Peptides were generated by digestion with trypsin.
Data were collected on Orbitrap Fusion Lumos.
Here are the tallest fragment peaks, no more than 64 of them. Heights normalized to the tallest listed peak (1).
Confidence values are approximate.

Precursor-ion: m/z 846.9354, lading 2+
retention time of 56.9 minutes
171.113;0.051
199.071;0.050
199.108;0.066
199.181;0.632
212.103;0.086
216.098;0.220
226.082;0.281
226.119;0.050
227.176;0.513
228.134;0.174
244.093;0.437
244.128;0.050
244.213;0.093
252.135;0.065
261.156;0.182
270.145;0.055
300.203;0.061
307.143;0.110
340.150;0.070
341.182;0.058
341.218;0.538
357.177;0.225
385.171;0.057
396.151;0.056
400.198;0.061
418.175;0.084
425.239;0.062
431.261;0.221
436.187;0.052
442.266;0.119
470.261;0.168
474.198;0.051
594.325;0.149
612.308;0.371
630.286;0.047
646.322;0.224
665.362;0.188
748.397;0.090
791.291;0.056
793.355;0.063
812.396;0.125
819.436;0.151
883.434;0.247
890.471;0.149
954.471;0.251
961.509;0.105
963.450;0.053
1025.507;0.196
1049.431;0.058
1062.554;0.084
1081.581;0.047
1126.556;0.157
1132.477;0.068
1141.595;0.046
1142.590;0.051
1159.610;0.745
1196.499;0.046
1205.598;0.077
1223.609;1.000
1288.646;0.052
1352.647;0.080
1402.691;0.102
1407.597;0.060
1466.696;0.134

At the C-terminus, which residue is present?
K (lysine).

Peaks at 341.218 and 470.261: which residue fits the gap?
Observed 129.043, residue mass 129.043, matched to glutamate (E).

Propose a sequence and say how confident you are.
#1 ILNEPTAAAM[Oxidation]AYGLNK	high, 99%

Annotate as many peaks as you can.
int. GL (171.113); int. PT (199.108); a2 (199.181); int. NE-CO (216.098); int. NE-H2O (226.082); b2 (227.176); int. LN (228.134); int. NE (244.093); y2-NH3 (244.128); int. PTA-H2O (252.135); y2 (261.156); int. PTA (270.145); int. PTAA (341.182); b3 (341.218); int. LNE (357.177); y4 (431.261); a4 (442.266); b4 (470.261); y5 (594.325); y12++ (612.308); y6 (665.362); y7-CH4SO (748.397); y7 (812.396); y8-CH4SO (819.436); y8 (883.434); y9-CH4SO (890.471); y9 (954.471); y10-CH4SO (961.509); y10 (1025.507); y11-CH4SO (1062.554); y11 (1126.556); y12-CH4SO (1159.610); y12-H2O (1205.598); y12 (1223.609); y13-CH4SO (1288.646); y13 (1352.647); y14-CH4SO (1402.691); y14 (1466.696)
Likely co-fragmented peptide: C[Carbamidomethyl]KNNNC[Carbamidomethyl]IIDPNFDC[Carbamidomethyl]QPIEC[Carbamidomethyl]K (3+, m/z 847.03): y2 (307.143); y3 (436.187); y5 (646.322); b6 (791.291); y9 (1196.499); y11 (1407.597)